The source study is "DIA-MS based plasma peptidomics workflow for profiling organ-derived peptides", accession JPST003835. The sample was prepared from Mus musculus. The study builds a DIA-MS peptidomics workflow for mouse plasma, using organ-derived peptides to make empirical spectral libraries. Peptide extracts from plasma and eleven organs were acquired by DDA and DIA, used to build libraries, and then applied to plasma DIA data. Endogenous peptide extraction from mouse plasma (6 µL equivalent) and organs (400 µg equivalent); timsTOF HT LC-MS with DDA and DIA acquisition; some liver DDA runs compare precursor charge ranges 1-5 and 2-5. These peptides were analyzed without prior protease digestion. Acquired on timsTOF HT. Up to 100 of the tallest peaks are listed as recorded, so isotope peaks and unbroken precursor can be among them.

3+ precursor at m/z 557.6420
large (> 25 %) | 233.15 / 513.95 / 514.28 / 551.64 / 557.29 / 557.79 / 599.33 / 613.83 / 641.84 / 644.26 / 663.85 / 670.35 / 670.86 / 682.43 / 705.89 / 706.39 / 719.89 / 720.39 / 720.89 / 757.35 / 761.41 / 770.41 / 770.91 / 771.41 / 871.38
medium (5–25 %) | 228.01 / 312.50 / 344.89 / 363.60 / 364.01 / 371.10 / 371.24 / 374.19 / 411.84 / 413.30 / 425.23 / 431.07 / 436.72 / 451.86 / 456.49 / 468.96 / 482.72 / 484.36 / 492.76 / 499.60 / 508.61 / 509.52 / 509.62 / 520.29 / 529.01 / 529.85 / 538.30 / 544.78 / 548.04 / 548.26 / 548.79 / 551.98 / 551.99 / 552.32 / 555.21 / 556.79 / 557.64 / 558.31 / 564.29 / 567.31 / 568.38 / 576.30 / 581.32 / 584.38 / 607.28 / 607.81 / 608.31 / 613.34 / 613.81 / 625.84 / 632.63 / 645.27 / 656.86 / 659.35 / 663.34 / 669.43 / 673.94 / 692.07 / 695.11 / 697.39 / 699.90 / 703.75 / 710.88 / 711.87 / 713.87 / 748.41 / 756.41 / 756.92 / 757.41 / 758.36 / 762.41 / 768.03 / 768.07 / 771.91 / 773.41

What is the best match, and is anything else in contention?
RNDEELNKLLGGVTI [99%]

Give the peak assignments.
* 233.15 = y2
* 551.64 = precursor-H2O+++
* 551.98 = precursor-H2O+++ iso1
* 552.32 = precursor-H2O+++ iso2
* 557.64 = precursor+++
* 613.34 = b10++
* 641.84 = b11++
* 644.26 = b5
* 645.27 = b5 iso1
* 670.35 = b12++
* 670.86 = b12++ iso1
* 710.88 = b13-H2O++
* 719.89 = b13++
* 720.39 = b13++ iso1
* 720.89 = b13++ iso2
* 757.35 = b6
* 761.41 = b14-H2O++
* 770.41 = b14++
* 871.38 = b7

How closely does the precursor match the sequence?
Calc. m/z 557.6406, error +2.6 ppm.

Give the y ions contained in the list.
y2.